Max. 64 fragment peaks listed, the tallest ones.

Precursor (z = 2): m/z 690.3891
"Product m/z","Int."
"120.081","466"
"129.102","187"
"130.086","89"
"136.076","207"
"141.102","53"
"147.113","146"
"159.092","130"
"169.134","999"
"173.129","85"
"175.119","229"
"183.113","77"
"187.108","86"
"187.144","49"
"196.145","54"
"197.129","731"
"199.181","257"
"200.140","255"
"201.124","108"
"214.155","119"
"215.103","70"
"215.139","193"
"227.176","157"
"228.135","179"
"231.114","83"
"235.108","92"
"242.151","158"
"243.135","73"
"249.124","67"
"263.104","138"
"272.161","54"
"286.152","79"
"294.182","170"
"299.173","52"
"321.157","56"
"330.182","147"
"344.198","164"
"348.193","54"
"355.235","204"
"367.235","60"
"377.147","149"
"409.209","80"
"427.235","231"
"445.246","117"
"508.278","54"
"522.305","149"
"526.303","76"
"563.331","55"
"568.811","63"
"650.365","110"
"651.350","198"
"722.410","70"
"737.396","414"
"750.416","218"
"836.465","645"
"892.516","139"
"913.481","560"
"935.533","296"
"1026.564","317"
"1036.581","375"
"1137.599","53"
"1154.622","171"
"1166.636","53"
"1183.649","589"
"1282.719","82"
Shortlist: {"PVFTVVSSFIQR": "99%"}
Mods: none | Monoisotopic mass: 1378.7609 Da | Mass error: +2.0 ppm | Explained intensity: 57% | Precursor neutral mass: 1378.764 Da | Order taken from the database: F9-Q11
What each peak is:
* 120.081 = F immonium
* 169.134 = a2
* 173.129 = internal TV-CO
* 175.119 = y1
* 183.113 = internal TV-H2O
* 187.108 = internal VS
* 197.129 = b2
* 201.124 = internal TV
* 214.155 = internal IQ-CO
* 231.114 = internal FT-H2O
* 235.108 = internal SF
* 242.151 = internal IQ
* 249.124 = internal FT
* 286.152 = y2-NH3
* 330.182 = internal VFT-H2O
* 344.198 = b3
* 348.193 = internal VFT
* 427.235 = b4-H2O
* 445.246 = b4
* 526.303 = b5-H2O
* 563.331 = y4
* 650.365 = y5
* 737.396 = y6
* 836.465 = y7
* 935.533 = y8
* 1036.581 = y9
* 1183.649 = y10
* 1282.719 = y11

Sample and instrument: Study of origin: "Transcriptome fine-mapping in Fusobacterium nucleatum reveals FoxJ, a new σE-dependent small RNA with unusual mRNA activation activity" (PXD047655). Biological source: Fusobacterium nucleatum subsp. nucleatum ATCC 23726. The sample: strain: ATCC 23726; material: cells; genome: NZ_CP028109.1. Protein cleavage by trypsin. The spectra come from Orbitrap Fusion, and fragmentation was by HCD.